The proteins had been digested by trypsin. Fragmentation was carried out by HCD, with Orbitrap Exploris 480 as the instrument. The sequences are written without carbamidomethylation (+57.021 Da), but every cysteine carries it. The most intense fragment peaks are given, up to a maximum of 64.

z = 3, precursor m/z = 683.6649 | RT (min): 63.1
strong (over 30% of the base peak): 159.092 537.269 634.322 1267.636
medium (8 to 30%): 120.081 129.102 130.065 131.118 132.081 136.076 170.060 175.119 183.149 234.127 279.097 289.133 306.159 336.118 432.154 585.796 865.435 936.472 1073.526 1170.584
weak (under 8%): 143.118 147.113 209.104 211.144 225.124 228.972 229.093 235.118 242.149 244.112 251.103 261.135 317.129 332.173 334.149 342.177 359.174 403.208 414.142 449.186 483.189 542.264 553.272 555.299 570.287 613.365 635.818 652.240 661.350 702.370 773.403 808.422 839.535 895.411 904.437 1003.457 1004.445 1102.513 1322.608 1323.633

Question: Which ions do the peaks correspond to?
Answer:
175.12 → y1
661.35 → y6
865.44 → y8
936.47 → y9
1073.53 → y10
537.27 → y10^2+
1170.58 → y11
585.80 → y11^2+
1267.64 → y12
634.32 → y12^2+
449.19 → b3
306.16 → a2
183.15 → int. IP-CO
209.10 → int. HA
211.14 → int. IP
235.12 → int. PH
242.15 → int. LQ
251.10 → int. DY-CO
279.10 → int. DY
332.17 → int. PPH
336.12 → int. DYG
359.17 → int. GMGL
403.21 → int. PPHA
483.19 → int. FDYG
120.08 → imm F
136.08 → imm Y
159.09 → imm W

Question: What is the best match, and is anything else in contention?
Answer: WFDYGIPPHAGFGMGLQR
Chance of being right: 99%

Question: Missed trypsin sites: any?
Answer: No site was missed.